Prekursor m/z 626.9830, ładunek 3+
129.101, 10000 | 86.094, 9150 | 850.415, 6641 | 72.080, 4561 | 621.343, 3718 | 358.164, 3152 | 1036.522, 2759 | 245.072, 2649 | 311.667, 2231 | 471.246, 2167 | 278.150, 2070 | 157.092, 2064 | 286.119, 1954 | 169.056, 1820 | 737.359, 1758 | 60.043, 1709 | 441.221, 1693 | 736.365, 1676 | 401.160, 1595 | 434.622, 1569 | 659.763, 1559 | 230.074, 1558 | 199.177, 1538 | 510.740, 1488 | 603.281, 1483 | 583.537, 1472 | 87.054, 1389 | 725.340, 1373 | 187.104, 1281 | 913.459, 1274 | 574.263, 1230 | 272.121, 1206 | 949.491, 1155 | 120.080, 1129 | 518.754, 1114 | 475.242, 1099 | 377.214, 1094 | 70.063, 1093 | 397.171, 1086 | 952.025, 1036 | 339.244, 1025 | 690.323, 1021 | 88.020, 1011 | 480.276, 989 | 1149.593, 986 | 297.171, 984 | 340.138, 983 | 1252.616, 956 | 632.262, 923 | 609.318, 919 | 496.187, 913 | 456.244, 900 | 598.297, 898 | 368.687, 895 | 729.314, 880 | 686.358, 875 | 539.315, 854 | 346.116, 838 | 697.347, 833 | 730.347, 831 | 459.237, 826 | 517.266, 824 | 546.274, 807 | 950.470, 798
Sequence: GVDELLCISVNDPFVMK, 99%
Formula: C83H135N19O26S2 | Bond coverage: 10 of 16 | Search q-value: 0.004 | Protein match: Glutaredoxin-dependent peroxiredoxin (L484_001936, W9SEV0) | Location: 70-86
Explained peaks: y2 = 278.15, y5 = 621.34, y6 = 736.37, y6(2+) = 368.69, y7 = 850.42, y8 = 949.49, y8(2+) = 475.24, y9 = 1036.52, y9(2+) = 518.75, y10 = 1149.59, y11 = 1252.62, b3 = 272.12, b4 = 401.16, b7 = 730.35, b6-H2O = 609.32, a2 = 129.10, internal-ND = 230.07, internal-DELL = 471.25, imm S = 60.04, imm P = 70.06, imm V = 72.08, imm L/I = 86.09, imm N = 87.05, imm F = 120.08

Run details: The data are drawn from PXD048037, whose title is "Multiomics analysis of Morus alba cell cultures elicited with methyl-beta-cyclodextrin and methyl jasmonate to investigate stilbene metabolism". Material from Morus alba was analysed. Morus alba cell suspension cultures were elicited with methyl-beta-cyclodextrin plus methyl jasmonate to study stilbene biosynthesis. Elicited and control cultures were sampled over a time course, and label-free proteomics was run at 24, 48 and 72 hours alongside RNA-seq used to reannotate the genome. Conditions of this sample: material: suspension culture cells; extract: total protein, phenol extraction, tryptic digest. The enzyme used for digestion was trypsin. Mass spectrometer 6550 iFunnel Q-TOF LC/MS, fragmentation CID.